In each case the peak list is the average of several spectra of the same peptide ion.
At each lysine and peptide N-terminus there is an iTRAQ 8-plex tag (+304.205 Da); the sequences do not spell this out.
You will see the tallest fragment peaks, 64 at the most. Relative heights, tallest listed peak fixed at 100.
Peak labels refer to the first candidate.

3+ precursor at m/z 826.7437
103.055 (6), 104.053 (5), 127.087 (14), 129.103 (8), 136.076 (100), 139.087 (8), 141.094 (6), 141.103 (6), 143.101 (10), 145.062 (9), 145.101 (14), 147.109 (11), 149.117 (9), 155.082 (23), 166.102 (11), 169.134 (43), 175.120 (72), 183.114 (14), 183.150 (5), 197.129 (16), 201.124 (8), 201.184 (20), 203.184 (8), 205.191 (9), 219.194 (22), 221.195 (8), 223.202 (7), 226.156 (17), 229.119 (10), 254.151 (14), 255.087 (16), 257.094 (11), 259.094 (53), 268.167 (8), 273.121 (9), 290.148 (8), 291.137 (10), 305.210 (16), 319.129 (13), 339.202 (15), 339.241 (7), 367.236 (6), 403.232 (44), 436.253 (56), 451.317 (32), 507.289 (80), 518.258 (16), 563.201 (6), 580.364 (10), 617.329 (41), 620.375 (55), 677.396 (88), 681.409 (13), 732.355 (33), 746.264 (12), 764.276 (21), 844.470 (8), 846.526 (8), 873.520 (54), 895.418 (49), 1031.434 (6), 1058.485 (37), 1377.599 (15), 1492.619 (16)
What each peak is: 136.076 (Imm-Y), 677.396 (b4), 507.289 (b2), 175.120 (y1), 436.253 (b1), 620.375 (b3), 873.520 (b6), 895.418 (y7), 403.232 (y3), 169.134 (int PV-CO), 617.329 (y5), 1058.485 (y8), 732.355 (y6), 155.082 (int GP), 197.129 (int PV), 1492.619 (y12), 518.258 (y4), 305.210 (tag ion), 1377.599 (y11), 339.202 (int AIGP), 254.151 (int GPV), 127.087 (int GP-CO), 229.119 (int ID), 273.121 (y2-NH3), 290.148 (y2), 268.167 (int IGP), 201.124 (int ID-CO), 367.236 (int IGPV), 104.053 (Imm-M)
Putative IDs:
1. MAIGPVIDN[+0.9840]GFYYDVDLDR	0.99
PTMs: deamidation on N9
Molecular formula: C105[13C]7H168N25[15N]O35S
Monoisotopic mass: 2477.2091 Da
Bond coverage: 15 of 18
Protein's organism: Escherichia coli
Order not shown by the fragments: P5-V6, N9-F11

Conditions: Source species: Escherichia coli. The fragments were produced by HCD.